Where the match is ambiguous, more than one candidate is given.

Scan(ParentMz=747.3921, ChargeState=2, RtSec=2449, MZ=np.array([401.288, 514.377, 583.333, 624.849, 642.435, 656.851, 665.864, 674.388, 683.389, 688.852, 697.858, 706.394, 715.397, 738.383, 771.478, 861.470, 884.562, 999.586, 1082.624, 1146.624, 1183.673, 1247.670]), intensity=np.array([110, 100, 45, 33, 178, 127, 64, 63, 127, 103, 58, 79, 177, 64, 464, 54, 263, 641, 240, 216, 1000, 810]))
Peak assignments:
- y3 +LLR, 401.288
- y4 +L, 514.377
- y5 +Q, 642.435
- y6 +E, 771.478
- y7 +I, 884.562
- y8 +D, 999.586
- y9 +M[+15.9949], 1146.624
- y10 +T, 1247.670
- y11(2+) +M[+15.9949], 697.858
- y9-64, 1082.624
- y10-64, 1183.673
- y11-18(2+), 688.852
- precursor-64(2+), 715.397
- precursor-18(2+), 738.383
Peptide: VM[+15.9949]TM[+15.9949]DIEQLLLR (99%)
Modified residues: oxidation on M2 and oxidation on M4; Molecular formula: C63H112N16O21S2; Monoisotopic mass: 1492.7629 Da; Explained intensity: 88%; Precursor neutral mass: 1492.770 Da

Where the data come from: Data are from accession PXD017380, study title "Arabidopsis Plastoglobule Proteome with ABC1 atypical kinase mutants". Biological source: Arabidopsis thaliana. Experimental condition: strain: Col-0; time: 2.5 weeks growth; medium: soil, 16 hour photoperiod. Digestion enzyme: trypsin. Measured on Q Exactive.